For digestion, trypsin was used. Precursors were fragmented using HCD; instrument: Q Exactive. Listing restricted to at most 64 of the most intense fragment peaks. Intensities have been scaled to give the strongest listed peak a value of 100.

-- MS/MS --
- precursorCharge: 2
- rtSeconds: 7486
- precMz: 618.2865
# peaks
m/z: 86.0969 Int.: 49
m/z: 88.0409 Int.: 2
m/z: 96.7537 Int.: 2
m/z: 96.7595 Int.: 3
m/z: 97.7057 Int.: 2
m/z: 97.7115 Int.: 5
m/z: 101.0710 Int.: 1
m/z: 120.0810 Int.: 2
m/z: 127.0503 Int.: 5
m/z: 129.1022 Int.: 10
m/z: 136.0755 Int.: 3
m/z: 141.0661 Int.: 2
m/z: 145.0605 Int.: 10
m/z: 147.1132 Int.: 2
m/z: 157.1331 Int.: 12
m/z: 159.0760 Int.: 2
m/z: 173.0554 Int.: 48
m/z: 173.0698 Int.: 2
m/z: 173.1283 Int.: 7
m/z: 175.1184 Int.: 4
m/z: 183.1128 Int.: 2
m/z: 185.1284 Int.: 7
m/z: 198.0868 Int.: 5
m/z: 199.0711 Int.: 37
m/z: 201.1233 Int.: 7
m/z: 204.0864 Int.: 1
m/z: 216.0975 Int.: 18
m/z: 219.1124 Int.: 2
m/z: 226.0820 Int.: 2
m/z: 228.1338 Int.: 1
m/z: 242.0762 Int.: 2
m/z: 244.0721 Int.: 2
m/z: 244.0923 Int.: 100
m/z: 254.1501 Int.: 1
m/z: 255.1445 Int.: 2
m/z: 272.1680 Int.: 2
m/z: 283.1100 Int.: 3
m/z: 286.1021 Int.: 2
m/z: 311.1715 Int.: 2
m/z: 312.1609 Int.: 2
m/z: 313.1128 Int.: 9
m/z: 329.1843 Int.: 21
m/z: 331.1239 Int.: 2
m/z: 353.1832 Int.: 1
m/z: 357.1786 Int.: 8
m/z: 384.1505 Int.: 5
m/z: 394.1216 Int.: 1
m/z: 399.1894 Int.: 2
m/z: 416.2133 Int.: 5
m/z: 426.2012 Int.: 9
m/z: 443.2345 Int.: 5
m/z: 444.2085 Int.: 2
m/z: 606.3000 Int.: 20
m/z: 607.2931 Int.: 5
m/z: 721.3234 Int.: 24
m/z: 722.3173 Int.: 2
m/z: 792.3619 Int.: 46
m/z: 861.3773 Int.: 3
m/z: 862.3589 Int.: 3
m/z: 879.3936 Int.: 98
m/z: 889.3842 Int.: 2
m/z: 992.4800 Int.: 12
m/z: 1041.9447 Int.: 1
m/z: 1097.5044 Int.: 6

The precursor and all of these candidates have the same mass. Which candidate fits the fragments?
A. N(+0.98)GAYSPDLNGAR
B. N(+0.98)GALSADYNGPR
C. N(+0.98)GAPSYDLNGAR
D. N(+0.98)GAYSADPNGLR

B

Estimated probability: 0.98
Ion assignments: 175.12 [y1], 272.17 [y2], 443.23 [y4], 606.30 [y5], 721.32 [y6], 792.36 [y7], 879.39 [y8], 992.48 [y9], 173.06 [b2], 244.09 [b3], 357.18 [b4], 444.21 [b5], 255.14 [y2-NH3], 861.38 [y8-H2O], 862.36 [y8-NH3], 226.08 [b3-H2O], 426.20 [b5-H2O], 88.04 [a1], 145.06 [a2], 216.10 [a3], 416.21 [a5], 141.07 [internal SA-H2O], 157.13 [internal AL-CO], 159.08 [internal SA], 173.13 [internal LS-CO], 183.11 [internal LS-H2O], 185.13 [internal AL], 201.12 [internal LS], 86.10 [imm(L/I)], 136.08 [imm(Y)]